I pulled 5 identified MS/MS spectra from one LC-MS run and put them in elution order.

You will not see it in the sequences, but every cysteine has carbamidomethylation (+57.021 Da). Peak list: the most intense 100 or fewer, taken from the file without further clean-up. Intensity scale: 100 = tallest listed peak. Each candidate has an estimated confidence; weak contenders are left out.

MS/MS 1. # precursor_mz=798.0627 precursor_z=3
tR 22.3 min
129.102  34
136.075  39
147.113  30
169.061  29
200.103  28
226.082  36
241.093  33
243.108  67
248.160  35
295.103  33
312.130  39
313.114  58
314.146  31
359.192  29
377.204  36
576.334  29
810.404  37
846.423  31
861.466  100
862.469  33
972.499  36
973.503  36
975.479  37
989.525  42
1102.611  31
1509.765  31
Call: ANGSINQAQYNELQGDLAKETK
Conf.: 0.90
Fragment annotation:
- 129.102: y1-18
- 136.075: imm. Y
- 147.113: y1
- 169.061: b2-17
- 200.103: QA internal
- 226.082: b3-17
- 243.108: b3
- 248.160: y2
- 312.130: b4-18
- 313.114: b4-17
- 314.146: NQA internal
- 359.192: y3-18
- 377.204: y3
- 576.334: y5
- 810.404: y14-17(2+)
- 861.466: y8
- 862.469: y8 M+1
- 972.499: y9-17
- 973.503: y9-17 M+1
- 975.479: y17(2+)
- 989.525: y9
- 1102.611: y10

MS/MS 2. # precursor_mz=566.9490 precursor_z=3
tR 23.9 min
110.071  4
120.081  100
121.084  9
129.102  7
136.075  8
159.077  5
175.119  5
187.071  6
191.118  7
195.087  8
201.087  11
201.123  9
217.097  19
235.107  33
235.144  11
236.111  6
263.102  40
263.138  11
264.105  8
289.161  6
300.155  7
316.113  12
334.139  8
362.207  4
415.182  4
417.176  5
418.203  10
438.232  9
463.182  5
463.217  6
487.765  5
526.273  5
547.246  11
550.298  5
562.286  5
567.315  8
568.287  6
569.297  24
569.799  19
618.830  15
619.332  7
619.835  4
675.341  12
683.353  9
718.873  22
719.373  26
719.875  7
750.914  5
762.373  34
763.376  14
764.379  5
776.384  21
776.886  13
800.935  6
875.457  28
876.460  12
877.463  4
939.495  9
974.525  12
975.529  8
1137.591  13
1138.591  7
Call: FDAEVYVLSKEEGGR
Conf.: 0.99
Fragment annotation:
- 120.081: imm. F
- 121.084: imm. F M+1
- 136.075: imm. Y
- 159.077: DA-28 internal
- 175.119: y1
- 187.071: DA internal
- 201.087: AE internal
- 201.123: LS internal
- 235.107: a2
- 235.144: VY-28 internal
- 236.111: a2 M+1
- 263.102: b2
- 263.138: VY internal
- 264.105: b2 M+1
- 289.161: y3
- 300.155: AEV internal
- 316.113: DAE internal
- 334.139: b3
- 362.207: VYV internal
- 415.182: DAEV internal
- 418.203: y4
- 438.232: y8(2+)
- 463.182: b4
- 463.217: AEVY internal
- 487.765: y9(2+)
- 547.246: y5
- 569.297: y10(2+)
- 569.799: y10(2+) M+1
- 618.830: y11(2+)
- 619.332: y11(2+) M+1
- 619.835: y11(2+) M+2
- 675.341: y6
- 683.353: y12(2+)
- 718.873: y13(2+)
- 719.373: y13(2+) M+1
- 719.875: y13(2+) M+2
- 762.373: y7
- 763.376: y7 M+1
- 764.379: y7 M+2
- 776.384: y14(2+)
- 776.886: y14(2+) M+1
- 875.457: y8
- 876.460: y8 M+1
- 877.463: y8 M+2
- 974.525: y9
- 975.529: y9 M+1
- 1137.591: y10
- 1138.591: y10 M+1

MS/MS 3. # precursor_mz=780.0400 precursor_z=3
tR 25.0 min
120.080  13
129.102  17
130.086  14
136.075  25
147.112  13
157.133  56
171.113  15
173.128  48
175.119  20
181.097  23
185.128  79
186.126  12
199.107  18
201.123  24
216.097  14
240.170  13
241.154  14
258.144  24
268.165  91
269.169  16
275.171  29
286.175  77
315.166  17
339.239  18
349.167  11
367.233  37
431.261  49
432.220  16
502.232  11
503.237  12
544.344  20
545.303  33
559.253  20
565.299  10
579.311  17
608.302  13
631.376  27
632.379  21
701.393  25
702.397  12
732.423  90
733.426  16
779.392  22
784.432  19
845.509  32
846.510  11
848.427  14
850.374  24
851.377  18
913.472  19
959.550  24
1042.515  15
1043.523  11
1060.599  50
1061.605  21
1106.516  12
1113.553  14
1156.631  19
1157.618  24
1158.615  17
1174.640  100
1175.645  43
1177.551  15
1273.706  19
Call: M[Oxidation]PSAVGYQPTLAEEM[Oxidation]GVLQER
Conf.: 0.90
Fragment annotation:
- 136.075: imm. Y
- 175.119: y1
- 181.097: b2-64
- 432.220: y3
- 502.232: b5
- 545.303: y4
- 559.253: b6
- 701.393: y6
- 702.397: y6 M+1
- 784.432: y7-64
- 848.427: y7
- 850.374: b8
- 851.377: b8 M+1
- 913.472: y8-64
- 1042.515: y9-64
- 1043.523: y9-64 M+1
- 1106.516: y9
- 1113.553: y10-64
- 1177.551: y10
Probably co-isolated: ALTVNTNITSLGVQK (2+, m/z 779.94): y1 147.112, b2 185.128, y2 275.171, b3 286.175, y4 431.261, y5 544.344, y6 631.376, y7 732.423, y8 845.509, y9 959.550, y10 1060.599, y11 1174.640, y12 1273.706

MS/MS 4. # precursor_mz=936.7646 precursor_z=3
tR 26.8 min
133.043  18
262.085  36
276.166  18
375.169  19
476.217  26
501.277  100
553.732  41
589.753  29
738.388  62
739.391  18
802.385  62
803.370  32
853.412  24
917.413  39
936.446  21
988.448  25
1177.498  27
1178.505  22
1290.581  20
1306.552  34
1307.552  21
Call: NM[Oxidation]ITGAAQMDGAILVCSAADGPM[Oxidation]PQTR
Conf.: 0.90
Fragment annotation:
- 133.043: imm. C(cam)
- 262.085: b2
- 276.166: y2
- 375.169: b3
- 476.217: b4
- 501.277: y4
- 738.388: y7-64
- 739.391: y7-64 M+1
- 802.385: y7
- 803.370: b8
- 853.412: y8-64
- 917.413: y8
- 988.448: y9
- 1177.498: b12
- 1178.505: b12 M+1
- 1290.581: b13
- 1306.552: y12
- 1307.552: y12 M+1

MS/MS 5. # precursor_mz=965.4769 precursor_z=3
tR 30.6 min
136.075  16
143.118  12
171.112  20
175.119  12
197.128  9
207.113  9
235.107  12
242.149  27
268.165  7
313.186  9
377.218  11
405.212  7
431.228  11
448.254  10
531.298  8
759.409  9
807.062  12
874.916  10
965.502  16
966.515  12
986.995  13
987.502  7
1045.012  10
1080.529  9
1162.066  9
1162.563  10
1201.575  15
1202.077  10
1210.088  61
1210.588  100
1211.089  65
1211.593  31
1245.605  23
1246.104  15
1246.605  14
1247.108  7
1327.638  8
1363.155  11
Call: GLAYAPYADLIWCETAKPDLDEARR
Conf.: 0.90
Fragment annotation:
- 136.075: imm. Y
- 143.118: a2
- 171.112: b2
- 175.119: y1
- 207.113: AY-28 internal
- 235.107: AY internal
- 242.149: b3
- 377.218: a4
- 405.212: b4
- 531.298: y4
- 759.409: y6
- 986.995: y16(2+)
- 987.502: y16(2+) M+1
- 1201.575: y20-17(2+)
- 1202.077: y20-17(2+) M+1
- 1210.088: y20(2+)
- 1210.588: y20(2+) M+1
- 1211.089: y20(2+) M+2
- 1211.593: y20(2+) M+3
- 1245.605: y21(2+)
- 1246.104: y21(2+) M+1
- 1246.605: y21(2+) M+2
- 1247.108: y21(2+) M+3

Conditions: Protease used: trypsin. Acquisition instrument: Orbitrap Astral.